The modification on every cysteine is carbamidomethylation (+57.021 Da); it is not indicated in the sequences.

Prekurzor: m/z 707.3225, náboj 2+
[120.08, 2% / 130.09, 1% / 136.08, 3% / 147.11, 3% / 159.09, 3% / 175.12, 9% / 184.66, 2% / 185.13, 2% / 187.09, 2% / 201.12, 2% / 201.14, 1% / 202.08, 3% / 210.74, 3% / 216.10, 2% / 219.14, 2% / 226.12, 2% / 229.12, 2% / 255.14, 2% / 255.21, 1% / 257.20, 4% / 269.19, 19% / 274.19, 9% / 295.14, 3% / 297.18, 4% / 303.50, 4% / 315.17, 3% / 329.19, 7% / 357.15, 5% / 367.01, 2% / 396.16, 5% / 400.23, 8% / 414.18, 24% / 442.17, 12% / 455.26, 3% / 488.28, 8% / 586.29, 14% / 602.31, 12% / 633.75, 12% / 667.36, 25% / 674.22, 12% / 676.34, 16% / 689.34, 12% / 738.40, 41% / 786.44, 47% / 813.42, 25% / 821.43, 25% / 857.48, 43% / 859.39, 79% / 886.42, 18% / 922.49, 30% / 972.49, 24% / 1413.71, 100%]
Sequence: [-17.0265]-QSGWLGSEGEAPGR - highly likely
Modifications: cyclisation to pyroglutamate on the N-terminus
Precursor mass error: -1.1 ppm
Share of listed intensity explained: 22%
Backbone bonds with an ion: 6 of 13
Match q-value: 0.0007
Stretches of unproven order: Q1-W4, G6-E8, G9-E10, P12-G13
Peak annotations:
* 159.09 = immonium W
* 175.12 = y1
* 329.19 = y3
* 400.23 = y4
* 414.18 = a4
* 442.17 = b4
* 586.29 = y6
* 859.39 = y9

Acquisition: The sample under study is from Chlamydomonas reinhardtii. Sample details: material: cells, membrane-enriched pellet; treatment: control (UV-B blocked); time: 16 h; medium: High Salt Medium. Digestion was done with trypsin. Measurements were performed with Q Exactive HF as the instrument.